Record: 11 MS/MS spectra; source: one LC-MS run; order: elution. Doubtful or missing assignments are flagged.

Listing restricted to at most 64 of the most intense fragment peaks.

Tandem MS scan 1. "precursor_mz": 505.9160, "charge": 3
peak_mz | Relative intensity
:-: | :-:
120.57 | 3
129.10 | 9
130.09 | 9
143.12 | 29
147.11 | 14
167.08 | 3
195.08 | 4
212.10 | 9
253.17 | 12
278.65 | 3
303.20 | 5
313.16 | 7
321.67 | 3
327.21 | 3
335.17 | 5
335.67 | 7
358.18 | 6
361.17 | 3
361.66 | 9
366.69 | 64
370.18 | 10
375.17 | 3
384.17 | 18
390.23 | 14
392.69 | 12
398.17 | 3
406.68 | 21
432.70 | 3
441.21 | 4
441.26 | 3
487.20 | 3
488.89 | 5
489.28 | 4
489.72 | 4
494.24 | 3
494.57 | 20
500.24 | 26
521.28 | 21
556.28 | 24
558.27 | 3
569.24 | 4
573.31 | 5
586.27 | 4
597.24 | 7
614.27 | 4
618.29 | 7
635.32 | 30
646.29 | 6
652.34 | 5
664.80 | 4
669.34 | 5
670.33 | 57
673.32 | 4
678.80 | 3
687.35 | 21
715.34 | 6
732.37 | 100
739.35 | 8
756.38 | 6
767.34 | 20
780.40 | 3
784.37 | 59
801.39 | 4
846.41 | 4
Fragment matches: y1-H2O+ 129.10; y1-NH3+ 130.09; a1+ 143.12; y1+ 147.11; int. NP 212.10; b4++ 278.65; y3+ 303.20; b2+ 327.21; b5++ 335.67; y7-NH3++ 358.18; y7++ 366.69; int. MSGV 375.17; b6-NH3++ 384.17; y4+ 390.23; b6++ 392.69; b7-NH3++ 432.70; b7++ 441.21; b3+ 441.26; int. PNMSG 487.20; b8-NH3++ 489.72; parent-NH3+++ 500.24; y5+ 521.28; b4+ 556.28; y11-H2O++ 586.27; y6-NH3+ 618.29; y6+ 635.32; y12-NH3++ 664.80; b5+ 670.33; y12++ 673.32; y7-NH3+ 715.34; y7+ 732.37; a6+ 756.38; b6-NH3+ 767.34; b6+ 784.37; y8+ 846.41
Peptide candidates:
1. (+57.02)-IRNDNNPNMSGVK (0.85)
2. none of these (0.15)
Theoretical neutral mass: 1514.7260 Da | Protein: Chromosome condensation protein dpy-27 (dpy-27, P48996) | Organism: Caenorhabditis elegans | Observed mass: 1514.726 Da

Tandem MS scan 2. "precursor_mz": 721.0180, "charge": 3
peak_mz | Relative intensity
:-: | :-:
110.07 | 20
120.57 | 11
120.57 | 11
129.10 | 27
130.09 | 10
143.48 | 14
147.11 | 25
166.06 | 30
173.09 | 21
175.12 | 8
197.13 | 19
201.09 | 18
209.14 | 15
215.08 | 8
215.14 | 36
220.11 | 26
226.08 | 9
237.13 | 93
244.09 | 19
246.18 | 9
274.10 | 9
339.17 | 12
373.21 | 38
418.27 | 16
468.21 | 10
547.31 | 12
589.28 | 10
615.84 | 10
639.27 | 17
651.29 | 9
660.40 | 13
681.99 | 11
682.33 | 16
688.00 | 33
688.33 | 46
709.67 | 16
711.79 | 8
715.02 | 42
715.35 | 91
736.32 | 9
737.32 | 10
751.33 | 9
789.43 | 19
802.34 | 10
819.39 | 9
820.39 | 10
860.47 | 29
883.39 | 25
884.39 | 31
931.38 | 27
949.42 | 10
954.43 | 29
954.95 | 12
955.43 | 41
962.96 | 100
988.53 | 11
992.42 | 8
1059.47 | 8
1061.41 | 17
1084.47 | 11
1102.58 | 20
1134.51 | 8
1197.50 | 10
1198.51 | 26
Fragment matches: imm H 110.07; y1-H2O+ 129.10; y1-NH3+ 130.09; y1+ 147.11; int. AT 173.09; int. AE 201.09; a2+ 209.14; b2+ 237.13; y2+ 246.18; int. SE(+57.02) 274.10; y4+ 418.27; y5+ 547.31; y11++ 615.84; b5+ 639.27; b10++ 651.29; y6+ 660.40; y17+++ 688.00; y17+++ isotope 688.33; parent-H2O+++ 715.02; parent-NH3+++ 715.35; b12++ 751.33; y7+ 789.43; b6+ 802.34; y8+ 860.47; b7+ 931.38; y16++ 962.96; y9+ 988.53; b8+ 1059.47; y10+ 1102.58
Peptide candidates:
1. VHSE(+57.02)EYEKNQAEIEATVK (0.35)
2. VHSEE(+57.02)YEKNQAEIEATVK (0.35)
3. none of these (0.30)
Observed mass: 2160.032 Da

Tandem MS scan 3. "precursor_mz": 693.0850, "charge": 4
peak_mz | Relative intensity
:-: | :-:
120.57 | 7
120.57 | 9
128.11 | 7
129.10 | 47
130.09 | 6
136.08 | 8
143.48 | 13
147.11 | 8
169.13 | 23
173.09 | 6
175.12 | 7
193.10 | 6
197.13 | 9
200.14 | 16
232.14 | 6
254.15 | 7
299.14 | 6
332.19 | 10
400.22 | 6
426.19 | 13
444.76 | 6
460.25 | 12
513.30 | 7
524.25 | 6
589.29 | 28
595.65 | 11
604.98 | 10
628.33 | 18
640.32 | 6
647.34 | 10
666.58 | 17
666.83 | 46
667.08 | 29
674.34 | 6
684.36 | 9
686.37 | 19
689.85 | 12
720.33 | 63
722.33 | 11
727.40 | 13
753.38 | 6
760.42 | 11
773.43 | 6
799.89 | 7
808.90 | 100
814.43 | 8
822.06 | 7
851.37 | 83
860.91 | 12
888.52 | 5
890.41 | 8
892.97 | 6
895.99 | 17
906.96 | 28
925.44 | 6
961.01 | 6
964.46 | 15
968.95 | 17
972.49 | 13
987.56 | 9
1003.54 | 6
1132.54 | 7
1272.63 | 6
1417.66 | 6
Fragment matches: y1-H2O+ 129.10; y1-NH3+ 130.09; y1+ 147.11; b2+ 200.14; b3-NH3+ 254.15; y3+ 332.19; b4+ 400.22; y7++ 426.19; y4+ 460.25; b5+ 513.30; y9-H2O++ 524.25; y5+ 589.29; b6+ 628.33; y6+ 720.33; b7+ 727.40; b8+ 814.43; y7+ 851.37; y8+ 964.46; b12+ 1272.63
Peptide candidates:
1. AKAELDVSESELK(+42.05)DM(+15.99)TIMMEQGQK (0.85)
2. none of these (0.15)
Theoretical neutral mass: 2768.3282 Da | Protein: Chromosome condensation protein dpy-27 (dpy-27, P48996) | Organism: Caenorhabditis elegans | Observed mass: 2768.311 Da

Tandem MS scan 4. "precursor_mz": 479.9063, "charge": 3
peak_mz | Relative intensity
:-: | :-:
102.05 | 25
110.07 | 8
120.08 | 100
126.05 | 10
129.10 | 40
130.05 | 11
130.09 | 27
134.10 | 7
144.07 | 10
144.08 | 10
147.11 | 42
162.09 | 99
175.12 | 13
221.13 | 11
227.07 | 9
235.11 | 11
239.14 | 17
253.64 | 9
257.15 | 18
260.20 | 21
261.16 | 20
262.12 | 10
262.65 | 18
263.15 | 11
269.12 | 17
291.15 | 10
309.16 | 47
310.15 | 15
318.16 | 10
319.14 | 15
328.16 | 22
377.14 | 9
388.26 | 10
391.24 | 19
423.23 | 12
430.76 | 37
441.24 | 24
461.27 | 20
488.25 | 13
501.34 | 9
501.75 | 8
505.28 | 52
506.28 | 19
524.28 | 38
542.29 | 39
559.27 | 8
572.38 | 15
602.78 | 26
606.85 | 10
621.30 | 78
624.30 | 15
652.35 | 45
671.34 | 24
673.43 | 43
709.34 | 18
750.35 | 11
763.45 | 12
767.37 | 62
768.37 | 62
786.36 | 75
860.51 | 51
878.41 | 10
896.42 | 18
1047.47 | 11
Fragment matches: imm E 102.05; imm F 120.08; y1-H2O+ 129.10; y1-NH3+ 130.09; a1+ 144.07; y1+ 147.11; b3++ 221.13; y2+ 260.20; int. FN 262.12; b4-H2O++ 262.65; b2-H2O+ 310.15; y5-NH3++ 318.16; b2+ 328.16; int. DFN 377.14; y3+ 391.24; b3-H2O+ 423.23; b3+ 441.24; y4-NH3+ 488.25; y4+ 505.28; b4-H2O+ 524.28; b4+ 542.29; y5+ 652.35; b5+ 671.34; y6-NH3+ 750.35; y6+ 767.37; y6+ isotope 768.37; b6+ 786.36; y7-H2O+ 878.41; y7+ 896.42; b8+ 1047.47
Peptide candidates:
1. (+42.01)-ERITEDFNMLK (0.90)
Theoretical neutral mass: 1436.6970 Da | Protein: Mitotic chromosome and X-chromosome-associated protein mix-1 (mix-1, Q09591) | Organism: Caenorhabditis elegans | Observed mass: 1436.697 Da

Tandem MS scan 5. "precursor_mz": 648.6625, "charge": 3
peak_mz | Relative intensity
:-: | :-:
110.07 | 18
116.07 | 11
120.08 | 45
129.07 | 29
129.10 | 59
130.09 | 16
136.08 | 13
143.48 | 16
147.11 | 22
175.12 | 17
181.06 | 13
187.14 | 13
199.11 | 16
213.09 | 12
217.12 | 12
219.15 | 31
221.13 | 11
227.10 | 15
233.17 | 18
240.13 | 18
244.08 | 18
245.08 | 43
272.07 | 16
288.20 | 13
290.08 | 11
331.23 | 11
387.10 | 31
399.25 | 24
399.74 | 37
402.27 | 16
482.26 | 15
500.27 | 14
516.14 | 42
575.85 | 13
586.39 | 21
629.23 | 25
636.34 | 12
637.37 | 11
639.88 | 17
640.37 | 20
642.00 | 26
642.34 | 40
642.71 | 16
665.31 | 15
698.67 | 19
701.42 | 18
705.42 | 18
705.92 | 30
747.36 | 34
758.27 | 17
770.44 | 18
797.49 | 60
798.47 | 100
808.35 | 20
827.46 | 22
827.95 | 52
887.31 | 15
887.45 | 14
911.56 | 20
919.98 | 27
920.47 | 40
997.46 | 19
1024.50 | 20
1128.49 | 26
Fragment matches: y1-H2O+ 129.10; y1-NH3+ 130.09; y1+ 147.11; b2-H2O+ 272.07; b2+ 290.08; y3+ 331.23; b3-H2O+ 387.10; y8++ 399.74; y4+ 402.27; int. LEEK 500.27; b4-H2O+ 516.14; y6+ 586.39; b5-H2O+ 629.23; y12-H2O++ 640.37; y7+ 701.42; y13++ 705.92; b6-H2O+ 758.27; y14++ 770.44; y8+ 798.47; y15++ 827.95; b7-H2O+ 887.31; y9+ 911.56; b9-H2O+ 1128.49
Peptide candidates:
1. EC(+57.02)DELEEKLPN(+0.98)AIAALK (0.90)
Theoretical neutral mass: 1942.9558 Da | Protein: Mitotic chromosome and X-chromosome-associated protein mix-1 (mix-1, Q09591) | Organism: Caenorhabditis elegans | Observed mass: 1942.966 Da

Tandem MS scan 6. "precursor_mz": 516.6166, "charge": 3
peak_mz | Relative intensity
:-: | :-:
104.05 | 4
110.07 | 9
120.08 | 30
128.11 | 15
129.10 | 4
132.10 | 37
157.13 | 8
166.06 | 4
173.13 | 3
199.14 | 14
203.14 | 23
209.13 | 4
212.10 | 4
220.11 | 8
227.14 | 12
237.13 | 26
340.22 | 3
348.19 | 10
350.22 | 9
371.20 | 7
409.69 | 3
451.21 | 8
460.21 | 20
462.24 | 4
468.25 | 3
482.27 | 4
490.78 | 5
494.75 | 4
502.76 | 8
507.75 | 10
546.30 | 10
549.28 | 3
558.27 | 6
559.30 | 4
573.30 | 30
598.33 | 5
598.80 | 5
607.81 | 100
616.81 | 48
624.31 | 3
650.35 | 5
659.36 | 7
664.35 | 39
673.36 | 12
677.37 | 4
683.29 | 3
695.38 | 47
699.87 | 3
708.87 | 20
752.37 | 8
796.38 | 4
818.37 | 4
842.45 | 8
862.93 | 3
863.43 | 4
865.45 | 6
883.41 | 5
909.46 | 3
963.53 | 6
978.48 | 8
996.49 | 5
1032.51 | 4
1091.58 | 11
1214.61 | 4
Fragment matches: imm H 110.07; y1+ 132.10; y2+ 203.14; b2+ 237.13; b3+ 350.22; b7++ 409.69; b8-H2O++ 451.21; b8++ 460.21; b9-H2O++ 507.75; b10++ 573.30; b11-H2O++ 607.81; b11++ 616.81; b12-H2O++ 664.35; b12++ 673.36; b13-H2O++ 699.87; b13++ 708.87; b7+ 818.37; b9+ 1032.51; b11-H2O+ 1214.61
Peptide candidates:
1. VHINGC(+57.02)HTLLSLAL (0.99)
Theoretical neutral mass: 1546.8290 Da | Protein: Condensin complex subunit dpy-26 (dpy-26, G5EGE9) | Organism: Caenorhabditis elegans | Observed mass: 1546.828 Da

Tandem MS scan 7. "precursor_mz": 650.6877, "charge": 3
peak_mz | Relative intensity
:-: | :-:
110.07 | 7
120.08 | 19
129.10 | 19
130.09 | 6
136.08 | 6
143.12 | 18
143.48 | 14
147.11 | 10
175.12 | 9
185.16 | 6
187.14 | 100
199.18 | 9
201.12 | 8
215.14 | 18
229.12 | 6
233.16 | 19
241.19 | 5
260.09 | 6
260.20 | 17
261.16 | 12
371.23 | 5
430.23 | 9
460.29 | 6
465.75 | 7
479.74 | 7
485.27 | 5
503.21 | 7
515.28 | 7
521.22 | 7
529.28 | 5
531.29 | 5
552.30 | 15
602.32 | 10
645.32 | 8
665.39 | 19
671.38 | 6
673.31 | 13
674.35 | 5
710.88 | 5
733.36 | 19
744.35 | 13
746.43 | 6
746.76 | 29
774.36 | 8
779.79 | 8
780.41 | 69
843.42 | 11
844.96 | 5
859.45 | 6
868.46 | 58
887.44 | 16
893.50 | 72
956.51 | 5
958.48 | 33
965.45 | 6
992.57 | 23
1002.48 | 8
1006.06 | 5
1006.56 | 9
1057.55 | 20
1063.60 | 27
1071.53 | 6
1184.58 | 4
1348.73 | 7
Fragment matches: y1-H2O+ 129.10; y1-NH3+ 130.09; imm Y 136.08; y1+ 147.11; a2+ 187.14; int. IS 201.12; b2+ 215.14; int. ID 229.12; y2+ 260.20; y3-H2O+ 371.23; b9++ 479.74; int. SDK(+57.02)D 503.21; int. DLYE 521.22; b10++ 529.28; y4+ 552.30; y5+ 665.39; b7+ 774.36; y6+ 780.41; y15-H2O++ 859.45; y15++ 868.46; b8+ 887.44; y7+ 893.50; b9+ 958.48; y8+ 992.57; b10+ 1057.55; y9+ 1063.60; y12+ 1348.73
Peptide candidates:
1. TISDK(+57.02)DGIAVIDLYELK (0.50)
2. TISD(+57.02)KDGIAVIDLYELK (0.20)
3. none of these (0.30)
Observed mass: 1949.041 Da

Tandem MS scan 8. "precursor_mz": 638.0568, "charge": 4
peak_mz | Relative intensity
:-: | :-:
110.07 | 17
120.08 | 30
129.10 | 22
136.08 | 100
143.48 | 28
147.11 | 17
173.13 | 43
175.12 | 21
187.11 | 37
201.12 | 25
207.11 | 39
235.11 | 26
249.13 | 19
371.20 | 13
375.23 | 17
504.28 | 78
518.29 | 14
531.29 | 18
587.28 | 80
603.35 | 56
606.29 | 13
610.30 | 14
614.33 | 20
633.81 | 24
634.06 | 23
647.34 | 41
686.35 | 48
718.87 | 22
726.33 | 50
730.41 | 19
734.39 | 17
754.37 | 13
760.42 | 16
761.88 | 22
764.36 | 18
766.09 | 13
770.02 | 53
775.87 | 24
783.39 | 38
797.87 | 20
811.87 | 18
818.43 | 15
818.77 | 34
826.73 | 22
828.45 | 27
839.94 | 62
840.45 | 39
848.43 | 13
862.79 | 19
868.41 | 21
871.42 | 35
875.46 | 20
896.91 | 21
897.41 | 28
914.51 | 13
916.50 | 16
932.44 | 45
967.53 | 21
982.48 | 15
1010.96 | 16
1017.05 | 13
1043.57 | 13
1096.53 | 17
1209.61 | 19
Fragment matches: imm H 110.07; y1-H2O+ 129.10; y1+ 147.11; y3+ 371.20; y5+ 587.28; parent-NH3++++ 633.81; parent-NH3++++ isotope 634.06; y6+ 686.35; y21+++ 770.02; y23+++ 826.73; y8+ 871.42; y16++ 896.91; y16++ isotope 897.41; y18++ 1010.96
Peptide candidates:
1. AGLSSIDLLALDEDVQGQVSESHK and a calcium ion in place of two protons (+37.947 Da), position not fixed by the fragments (0.40)
2. none of these (0.60)
Observed mass: 2548.198 Da

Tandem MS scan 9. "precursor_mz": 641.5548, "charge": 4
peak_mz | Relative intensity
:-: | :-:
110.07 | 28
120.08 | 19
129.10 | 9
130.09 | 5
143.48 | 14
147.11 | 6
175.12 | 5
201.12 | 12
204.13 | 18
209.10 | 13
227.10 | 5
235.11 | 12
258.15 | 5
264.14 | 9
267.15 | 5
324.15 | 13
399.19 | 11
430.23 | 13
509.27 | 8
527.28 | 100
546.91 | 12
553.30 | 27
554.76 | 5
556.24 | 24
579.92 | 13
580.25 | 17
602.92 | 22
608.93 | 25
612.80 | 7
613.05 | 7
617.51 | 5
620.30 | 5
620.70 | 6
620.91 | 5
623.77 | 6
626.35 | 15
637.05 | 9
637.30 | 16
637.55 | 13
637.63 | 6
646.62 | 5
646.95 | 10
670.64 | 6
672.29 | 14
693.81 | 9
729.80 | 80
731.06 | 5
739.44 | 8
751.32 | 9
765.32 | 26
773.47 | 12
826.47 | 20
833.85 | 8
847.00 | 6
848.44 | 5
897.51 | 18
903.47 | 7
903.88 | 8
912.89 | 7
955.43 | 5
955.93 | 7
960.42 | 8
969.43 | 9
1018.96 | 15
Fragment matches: imm H 110.07; imm F 120.08; y1-H2O+ 129.10; y1-NH3+ 130.09; y1+ 147.11; int. SL 201.12; y2+ 204.13; int. AH 209.10; int. PE 227.10; y5++ 264.14; int. PPE 324.15; y4+ 430.23; y5-H2O+ 509.27; y5+ 527.28; y11++ 553.30; y6+ 626.35; parent-H2O++++ 637.05; parent-NH3++++ 637.30; parent-NH3++++ isotope 637.55; y7+ 739.44; y8+ 826.47; b14++ 833.85; y9+ 897.51; b16-H2O++ 903.88; b16++ 912.89; b17-H2O++ 960.42; b17++ 969.43; b18++ 1018.96
Peptide candidates:
1. DFGQIFNC(+57.02)LLPDAHASLVPPEGK + a calcium ion in place of two protons (+37.947 Da) (site open) (0.40)
2. none of these (0.60)
Observed mass: 2562.190 Da

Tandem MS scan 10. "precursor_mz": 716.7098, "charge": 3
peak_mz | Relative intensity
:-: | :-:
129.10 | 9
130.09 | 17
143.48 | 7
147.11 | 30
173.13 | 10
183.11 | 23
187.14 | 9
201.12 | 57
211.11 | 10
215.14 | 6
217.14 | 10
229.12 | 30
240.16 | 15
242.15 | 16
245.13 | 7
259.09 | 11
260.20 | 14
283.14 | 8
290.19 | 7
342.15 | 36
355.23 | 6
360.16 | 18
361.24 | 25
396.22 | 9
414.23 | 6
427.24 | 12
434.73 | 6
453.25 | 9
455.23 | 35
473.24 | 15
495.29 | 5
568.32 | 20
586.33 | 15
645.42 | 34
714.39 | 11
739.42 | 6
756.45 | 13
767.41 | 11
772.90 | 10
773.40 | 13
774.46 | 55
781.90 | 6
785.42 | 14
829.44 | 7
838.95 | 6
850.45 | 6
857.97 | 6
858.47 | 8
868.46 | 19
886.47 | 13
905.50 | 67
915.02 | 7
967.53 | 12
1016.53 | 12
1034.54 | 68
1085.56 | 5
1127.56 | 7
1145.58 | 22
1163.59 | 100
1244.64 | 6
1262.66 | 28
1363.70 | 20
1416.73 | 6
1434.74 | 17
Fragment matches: y1-H2O+ 129.10; y1-NH3+ 130.09; y1+ 147.11; int. TI-CO 187.14; a2+ 201.12; b2-H2O+ 211.11; int. TI 215.14; int. ML-CO 217.14; b2+ 229.12; int. LQ 242.15; int. ML 245.13; int. EE 259.09; b3-H2O+ 342.15; int. LLQ 355.23; b3+ 360.16; int. LQAT 414.23; y7++ 453.25; b4-H2O+ 455.23; b4+ 473.24; b5-H2O+ 568.32; b5+ 586.33; y5+ 645.42; b6+ 714.39; y6-H2O+ 756.45; b7-H2O+ 767.41; y13-H2O++ 772.90; y13-NH3++ 773.40; y6+ 774.46; y13++ 781.90; b7+ 785.42; y14-H2O++ 829.44; a8+ 858.47; b8-H2O+ 868.46; b8+ 886.47; y7+ 905.50; b9-H2O+ 967.53; y8-H2O+ 1016.53; y8+ 1034.54; y9-H2O+ 1145.58; y9+ 1163.59; y10-H2O+ 1244.64; y10+ 1262.66; y11+ 1363.70; y12-H2O+ 1416.73; y12+ 1434.74
Peptide candidates:
1. EVMLLQATVEEMEKTIK(+27.99)K (0.35)
2. EVMLLQATVEEMEKT(+27.99)IKK (0.30)
3. EVMLLQATVEEMEK(+27.99)TIKK (0.20)
Protein: Mitotic chromosome and X-chromosome-associated protein mix-1 (mix-1, Q09591) | Organism: Caenorhabditis elegans | Observed mass: 2147.108 Da

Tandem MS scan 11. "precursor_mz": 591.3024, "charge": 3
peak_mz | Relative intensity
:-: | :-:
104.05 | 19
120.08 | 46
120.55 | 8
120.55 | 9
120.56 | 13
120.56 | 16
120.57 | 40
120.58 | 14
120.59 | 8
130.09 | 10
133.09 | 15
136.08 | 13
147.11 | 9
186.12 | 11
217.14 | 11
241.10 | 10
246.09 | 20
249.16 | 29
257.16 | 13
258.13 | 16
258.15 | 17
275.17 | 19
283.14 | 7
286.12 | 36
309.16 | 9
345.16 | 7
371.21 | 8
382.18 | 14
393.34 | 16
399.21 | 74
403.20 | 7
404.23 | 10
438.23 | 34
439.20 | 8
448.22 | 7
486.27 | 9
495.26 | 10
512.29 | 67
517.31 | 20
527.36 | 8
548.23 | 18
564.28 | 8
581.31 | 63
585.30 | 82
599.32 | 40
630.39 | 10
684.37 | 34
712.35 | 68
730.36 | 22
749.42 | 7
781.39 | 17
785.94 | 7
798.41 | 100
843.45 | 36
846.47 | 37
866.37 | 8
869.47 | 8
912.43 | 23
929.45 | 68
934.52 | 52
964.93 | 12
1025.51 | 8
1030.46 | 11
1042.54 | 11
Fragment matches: imm M 104.05; imm F 120.08; y1-NH3+ 130.09; imm Y 136.08; y1+ 147.11; int. MN 246.09; y2-H2O+ 257.16; a2+ 258.13; y2-NH3+ 258.15; y2+ 275.17; b2+ 286.12; int. MNV 345.16; a3+ 371.21; b3-NH3+ 382.18; b3+ 399.21; y3+ 438.23; int. FYQ 439.20; b4-NH3+ 495.26; b4+ 512.29; b5-H2O+ 581.31; y4+ 585.30; b5+ 599.32; y5+ 684.37; b6-H2O+ 712.35; b6+ 730.36; y6-NH3+ 781.39; y6+ 798.41; b7+ 843.45; y7-NH3+ 912.43; y7+ 929.45; y8-NH3+ 1025.51; y8+ 1042.54
Peptide candidates:
1. (+26.02)-QMLISMLMNVFYQK (0.90)
Theoretical neutral mass: 1770.8871 Da | Protein: Condensin complex subunit capg-1 (capg-1, G5EFJ4) | Organism: Caenorhabditis elegans | Observed mass: 1770.885 Da

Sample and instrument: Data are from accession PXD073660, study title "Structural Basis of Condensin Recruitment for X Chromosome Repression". The biological material was derived from Caenorhabditis elegans. The study asks how the C. elegans dosage compensation condensin IDC is recruited to the X chromosomes and identifies SDC-3 as an adaptor binding the DPY-27 elbow. Purified recombinant condensin IDC subcomplexes and SDC-3 fragments were cross-linked with BS3 and analysed by cross-linking mass spectrometry to support cryo-EM structural modelling. The sample: treatment: BS3 cross-linking; dose: 0.5 mM BS3; extract: in-gel trypsin digest of cross-linked bands. Enzyme: trypsin. Acquired on Orbitrap Ascend.